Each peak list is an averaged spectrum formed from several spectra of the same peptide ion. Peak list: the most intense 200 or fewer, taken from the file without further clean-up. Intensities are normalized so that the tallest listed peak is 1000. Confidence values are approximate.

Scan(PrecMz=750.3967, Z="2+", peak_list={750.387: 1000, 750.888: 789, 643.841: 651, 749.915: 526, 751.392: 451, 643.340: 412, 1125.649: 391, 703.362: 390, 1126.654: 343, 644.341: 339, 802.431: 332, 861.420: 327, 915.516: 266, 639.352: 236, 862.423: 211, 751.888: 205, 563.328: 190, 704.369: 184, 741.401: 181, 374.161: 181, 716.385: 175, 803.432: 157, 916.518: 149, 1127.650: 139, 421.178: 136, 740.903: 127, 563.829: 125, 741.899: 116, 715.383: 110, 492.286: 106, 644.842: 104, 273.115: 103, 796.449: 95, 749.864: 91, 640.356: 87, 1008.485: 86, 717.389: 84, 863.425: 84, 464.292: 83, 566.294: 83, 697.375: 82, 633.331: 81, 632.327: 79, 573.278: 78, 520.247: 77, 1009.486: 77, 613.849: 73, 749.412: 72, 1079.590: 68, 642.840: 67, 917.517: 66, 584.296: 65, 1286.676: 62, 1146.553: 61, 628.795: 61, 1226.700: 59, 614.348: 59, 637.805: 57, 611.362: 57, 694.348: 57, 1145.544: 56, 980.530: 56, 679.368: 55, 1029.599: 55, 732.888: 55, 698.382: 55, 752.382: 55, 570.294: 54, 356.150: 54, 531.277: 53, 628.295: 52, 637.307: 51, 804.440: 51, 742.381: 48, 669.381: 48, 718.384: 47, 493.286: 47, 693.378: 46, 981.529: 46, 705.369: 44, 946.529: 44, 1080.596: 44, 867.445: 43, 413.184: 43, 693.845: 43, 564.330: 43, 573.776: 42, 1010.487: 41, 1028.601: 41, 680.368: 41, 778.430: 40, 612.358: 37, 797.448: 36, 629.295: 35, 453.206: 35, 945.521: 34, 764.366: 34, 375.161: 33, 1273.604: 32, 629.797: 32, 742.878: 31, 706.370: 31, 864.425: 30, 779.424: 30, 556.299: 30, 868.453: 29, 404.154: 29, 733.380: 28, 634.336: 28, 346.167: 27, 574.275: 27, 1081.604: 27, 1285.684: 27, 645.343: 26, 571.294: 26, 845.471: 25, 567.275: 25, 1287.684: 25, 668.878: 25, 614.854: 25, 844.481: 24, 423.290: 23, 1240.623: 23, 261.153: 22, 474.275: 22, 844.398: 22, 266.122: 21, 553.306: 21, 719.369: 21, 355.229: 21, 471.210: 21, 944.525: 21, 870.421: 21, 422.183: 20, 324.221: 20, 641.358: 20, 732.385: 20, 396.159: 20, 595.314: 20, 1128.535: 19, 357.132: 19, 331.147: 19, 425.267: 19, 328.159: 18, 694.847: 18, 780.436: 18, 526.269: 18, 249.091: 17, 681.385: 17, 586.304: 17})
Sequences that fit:
1. LLQHFPMIVC(cam)NK (very high, 99%)
PTMs: carbamidomethylation on C10
Elemental formula: C68H110N18O16S2
Share of listed intensity explained: 39%
Cleavages seen: 10 of 11
Identified fragments: y2 261.153 | b3 355.229 | y3-NH3 404.154 | int. QHF 413.184 | y3 421.178 | y3 M+1 422.183 | a4 464.292 | b4-H2O 474.275 | b4 492.286 | b4 M+1 493.286 | y4 520.247 | int. LQHF 526.269 | y9++ 573.278 | y9++ M+1 573.776 | y9++ M+2 574.275 | a5 611.362 | a5 M+1 612.358 | y10-NH3++ 628.795 | y10-NH3++ M+1 629.295 | y10-NH3++ M+2 629.797 | y5 633.331 | y5 M+1 634.336 | y10++ 637.307 | y10++ M+1 637.805 | b5 639.352 | b5 M+1 640.356 | b5 M+2 641.358 | y11++ 693.845 | y11++ M+1 694.348 | y11++ M+2 694.847 | b6-NH3 719.369 | precursor++ 750.387 | precursor++ M+1 750.888 | precursor++ M+2 751.392 | precursor++ M+3 751.888 | y6 764.366 | y7-NH3 844.398 | y7 861.420 | y7 M+1 862.423 | y7 M+2 863.425 | y7 M+3 864.425 | b7 867.445 | b7 M+1 868.453 | b8 980.530 | b8 M+1 981.529 | y8 1008.485 | y8 M+1 1009.486 | y8 M+2 1010.487 | b9 1079.590 | b9 M+1 1080.596 | b9 M+2 1081.604 | y9 1145.544 | y9 M+1 1146.553 | y10 1273.604

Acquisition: Sample species: Zea mays. Fragmentation method: CID.